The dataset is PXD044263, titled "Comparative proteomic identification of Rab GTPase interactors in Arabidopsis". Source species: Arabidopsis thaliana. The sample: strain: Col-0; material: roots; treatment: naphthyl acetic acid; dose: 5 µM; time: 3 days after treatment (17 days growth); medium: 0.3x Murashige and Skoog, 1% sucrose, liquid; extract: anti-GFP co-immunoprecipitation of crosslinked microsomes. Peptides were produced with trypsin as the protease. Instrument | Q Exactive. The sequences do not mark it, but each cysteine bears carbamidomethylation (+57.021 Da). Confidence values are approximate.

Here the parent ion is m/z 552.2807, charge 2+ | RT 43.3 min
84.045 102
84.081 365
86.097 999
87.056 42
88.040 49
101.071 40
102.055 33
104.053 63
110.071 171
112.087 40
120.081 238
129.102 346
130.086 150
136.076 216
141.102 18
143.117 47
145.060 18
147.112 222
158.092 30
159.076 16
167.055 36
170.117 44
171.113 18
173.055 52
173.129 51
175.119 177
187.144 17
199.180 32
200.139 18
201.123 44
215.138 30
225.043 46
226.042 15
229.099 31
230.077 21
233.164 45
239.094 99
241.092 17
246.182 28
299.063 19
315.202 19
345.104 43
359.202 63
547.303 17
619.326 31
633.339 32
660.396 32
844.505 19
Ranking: {"DGGDVIETAVK": "99%"}
Modified residues: none
Molecular formula: C46H78N12O19
Bond coverage: 7 of 10
Observed mass: 1102.547 Da
Residues whose order the peaks leave open: D1-G2, E7-A9
Marked peaks: 86.097: imm. L/I, 84.081: imm. K-NH3, 129.102: y1-H2O, 147.112: y1, 130.086: y1-NH3, 84.045: imm. E-H2O, 173.055: b2, 88.040: a1, 345.104: b4, 102.055: imm. E, 660.396: y6, 246.182: y2, 230.077: b3, 145.060: a2, 547.303: y5